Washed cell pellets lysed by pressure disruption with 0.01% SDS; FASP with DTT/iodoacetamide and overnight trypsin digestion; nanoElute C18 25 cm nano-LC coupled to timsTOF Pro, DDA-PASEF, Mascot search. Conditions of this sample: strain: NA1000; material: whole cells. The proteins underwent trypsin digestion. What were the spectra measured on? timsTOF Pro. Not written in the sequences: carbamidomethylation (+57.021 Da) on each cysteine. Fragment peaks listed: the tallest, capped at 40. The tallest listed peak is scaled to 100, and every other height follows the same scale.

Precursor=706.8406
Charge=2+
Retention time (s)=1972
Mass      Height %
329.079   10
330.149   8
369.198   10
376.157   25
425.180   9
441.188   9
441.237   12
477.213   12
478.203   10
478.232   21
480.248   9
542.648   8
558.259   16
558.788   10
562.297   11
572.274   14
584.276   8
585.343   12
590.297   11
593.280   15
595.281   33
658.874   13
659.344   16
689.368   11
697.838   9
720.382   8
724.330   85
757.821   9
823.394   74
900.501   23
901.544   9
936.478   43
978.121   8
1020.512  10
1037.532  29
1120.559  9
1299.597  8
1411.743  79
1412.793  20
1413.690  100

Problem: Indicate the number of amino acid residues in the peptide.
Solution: Peptide length = 12 residues.

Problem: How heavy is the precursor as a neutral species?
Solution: Using (m/z − 1.00728) × 2, the mass is 1411.667 Da.

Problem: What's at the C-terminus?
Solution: It is arginine (R).

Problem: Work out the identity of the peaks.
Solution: b3 (376.16) | b4 (477.21) | y4 (480.25) | a5 (562.30) | b5-H2O (572.27) | y10-NH3²⁺ (584.28) | b5 (590.30) | y5 (595.28) | b6 (689.37) | precursor-H2O²⁺ (697.84) | y6 (724.33) | y7 (823.39) | y8 (936.48) | y9-NH3 (1020.51) | y9 (1037.53) | y11 (1299.60)

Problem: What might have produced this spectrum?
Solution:
  LDM(ox)TLVEDAAYR (99%)

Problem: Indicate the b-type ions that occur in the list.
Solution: b3, b4, b5 and b6.

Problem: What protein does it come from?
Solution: Aminotransferase class I family protein (CCNA_02244, A0A0H3C9C3), residues 219 to 230.